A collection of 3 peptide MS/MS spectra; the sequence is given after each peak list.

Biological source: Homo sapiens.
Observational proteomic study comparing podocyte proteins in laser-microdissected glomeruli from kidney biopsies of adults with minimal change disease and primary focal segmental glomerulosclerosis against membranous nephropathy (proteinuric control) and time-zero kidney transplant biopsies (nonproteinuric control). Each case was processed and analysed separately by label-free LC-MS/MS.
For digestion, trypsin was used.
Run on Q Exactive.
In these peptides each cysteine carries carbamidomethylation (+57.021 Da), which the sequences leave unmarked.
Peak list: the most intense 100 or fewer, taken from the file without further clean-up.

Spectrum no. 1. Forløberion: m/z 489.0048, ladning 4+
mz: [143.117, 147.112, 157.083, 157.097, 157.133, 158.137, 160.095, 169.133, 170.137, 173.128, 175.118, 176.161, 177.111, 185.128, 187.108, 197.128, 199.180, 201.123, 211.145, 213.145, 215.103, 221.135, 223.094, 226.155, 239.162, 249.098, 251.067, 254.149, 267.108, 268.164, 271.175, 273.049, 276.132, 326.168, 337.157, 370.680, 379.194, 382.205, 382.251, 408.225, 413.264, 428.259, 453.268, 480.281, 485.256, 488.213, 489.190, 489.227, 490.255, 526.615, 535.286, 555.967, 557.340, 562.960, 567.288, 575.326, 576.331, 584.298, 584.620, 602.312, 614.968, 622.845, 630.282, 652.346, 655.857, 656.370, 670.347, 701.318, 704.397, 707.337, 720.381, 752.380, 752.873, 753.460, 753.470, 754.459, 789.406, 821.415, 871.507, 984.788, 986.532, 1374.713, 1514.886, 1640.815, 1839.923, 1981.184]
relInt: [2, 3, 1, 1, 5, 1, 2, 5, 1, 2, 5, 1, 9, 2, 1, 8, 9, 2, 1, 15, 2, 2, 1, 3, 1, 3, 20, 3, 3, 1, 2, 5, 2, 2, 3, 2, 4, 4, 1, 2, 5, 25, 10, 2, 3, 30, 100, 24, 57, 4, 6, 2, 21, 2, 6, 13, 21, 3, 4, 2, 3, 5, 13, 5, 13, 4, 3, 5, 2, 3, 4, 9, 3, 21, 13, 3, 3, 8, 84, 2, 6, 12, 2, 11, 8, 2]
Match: LAQHEAGLM[Oxidation]DLREALNR
Confidence: 99%
Matched intensity: 23%; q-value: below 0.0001; Order taken from the database: L11-N16
Fragment ions:
y1 175.118
y7 871.507
y8 986.532
y9 2+ 567.288
y11 2+ 652.346
y12 1374.713
y13 2+ 752.380
y14 1640.815
y16 1839.923
b2 185.128
b7 707.337
y8-NH3 2+ 485.256
y9-CH4SO 2+ 535.286
y13-CH4SO 2+ 720.381
a2 157.133
a2 isotope 158.137

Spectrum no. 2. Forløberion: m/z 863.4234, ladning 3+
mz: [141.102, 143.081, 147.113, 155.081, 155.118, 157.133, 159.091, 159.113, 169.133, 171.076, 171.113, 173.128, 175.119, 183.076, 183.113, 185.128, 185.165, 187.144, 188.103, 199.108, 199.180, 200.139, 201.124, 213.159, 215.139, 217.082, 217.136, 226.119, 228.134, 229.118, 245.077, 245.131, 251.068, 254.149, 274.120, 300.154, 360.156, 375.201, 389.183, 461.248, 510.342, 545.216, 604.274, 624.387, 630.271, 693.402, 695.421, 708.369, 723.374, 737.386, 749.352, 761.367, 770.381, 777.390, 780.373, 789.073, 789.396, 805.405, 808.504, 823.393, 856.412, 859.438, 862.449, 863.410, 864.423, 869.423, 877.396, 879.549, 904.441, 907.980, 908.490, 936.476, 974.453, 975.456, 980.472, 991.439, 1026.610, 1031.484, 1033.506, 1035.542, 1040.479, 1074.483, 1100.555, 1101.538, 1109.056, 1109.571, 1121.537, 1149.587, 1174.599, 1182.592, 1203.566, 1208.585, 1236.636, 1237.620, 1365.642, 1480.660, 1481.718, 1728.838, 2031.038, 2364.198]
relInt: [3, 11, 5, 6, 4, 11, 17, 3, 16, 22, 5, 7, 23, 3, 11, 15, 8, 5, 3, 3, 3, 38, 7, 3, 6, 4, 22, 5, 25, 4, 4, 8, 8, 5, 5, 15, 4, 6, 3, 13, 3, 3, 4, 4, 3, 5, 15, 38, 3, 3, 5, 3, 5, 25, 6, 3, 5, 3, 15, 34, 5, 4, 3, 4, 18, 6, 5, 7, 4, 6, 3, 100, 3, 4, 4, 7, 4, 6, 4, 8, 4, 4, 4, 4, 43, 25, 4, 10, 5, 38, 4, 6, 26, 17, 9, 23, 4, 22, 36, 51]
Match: LADIDKDGM[Oxidation]LDDDEFALANHLIK
Confidence: 90%
Matched intensity: 10%; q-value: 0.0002; Order taken from the database: L1-A2, I4-M9, L10-D11, D12-E14
Fragment ions:
y1 147.113
y3 2+ 187.144
y4 510.342
y5 624.387
y6 695.421
y7 808.504
y8 879.549
y9 1026.610
b2 185.128
b3 300.154
b9 975.456
b11 1203.566
a2 157.133

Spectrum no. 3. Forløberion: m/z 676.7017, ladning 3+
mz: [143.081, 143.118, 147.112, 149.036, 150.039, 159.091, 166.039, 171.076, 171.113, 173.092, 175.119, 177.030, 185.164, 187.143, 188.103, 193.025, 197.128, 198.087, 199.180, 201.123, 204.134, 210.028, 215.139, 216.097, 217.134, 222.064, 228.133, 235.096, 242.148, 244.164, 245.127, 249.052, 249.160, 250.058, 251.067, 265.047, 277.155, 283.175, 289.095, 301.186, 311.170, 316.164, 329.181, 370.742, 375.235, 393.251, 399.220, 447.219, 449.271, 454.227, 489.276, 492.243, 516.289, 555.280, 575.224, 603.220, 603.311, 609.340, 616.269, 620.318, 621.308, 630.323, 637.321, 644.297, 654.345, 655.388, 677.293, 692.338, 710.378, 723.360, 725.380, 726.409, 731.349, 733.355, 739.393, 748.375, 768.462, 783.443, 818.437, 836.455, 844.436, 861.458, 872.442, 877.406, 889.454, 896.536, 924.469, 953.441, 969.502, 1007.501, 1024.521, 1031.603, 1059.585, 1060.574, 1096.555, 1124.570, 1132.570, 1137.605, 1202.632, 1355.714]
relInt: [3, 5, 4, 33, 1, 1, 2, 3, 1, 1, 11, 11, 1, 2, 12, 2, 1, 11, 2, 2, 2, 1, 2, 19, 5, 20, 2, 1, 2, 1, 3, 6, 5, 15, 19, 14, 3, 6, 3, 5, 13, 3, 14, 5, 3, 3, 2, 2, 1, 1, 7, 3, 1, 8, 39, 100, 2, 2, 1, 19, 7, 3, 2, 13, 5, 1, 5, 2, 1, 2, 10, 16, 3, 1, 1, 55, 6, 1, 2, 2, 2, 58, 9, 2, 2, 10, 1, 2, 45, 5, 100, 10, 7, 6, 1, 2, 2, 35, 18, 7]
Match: RKALEGLQYPFAVTSYGK
Confidence: 90%
Matched intensity: 14%; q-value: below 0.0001; Order taken from the database: R1-G6, S15-Y16
Fragment ions:
y1 147.112
y2 204.134
y4 454.227
y5 555.280
y6 654.345
y7 725.380
y8 872.442
y9 969.502
y10 1132.570
b6 655.388
b7 768.462
b8 896.536
b9 1059.585
y6-NH3 637.321
y12-H2O 1355.714
a9 1031.603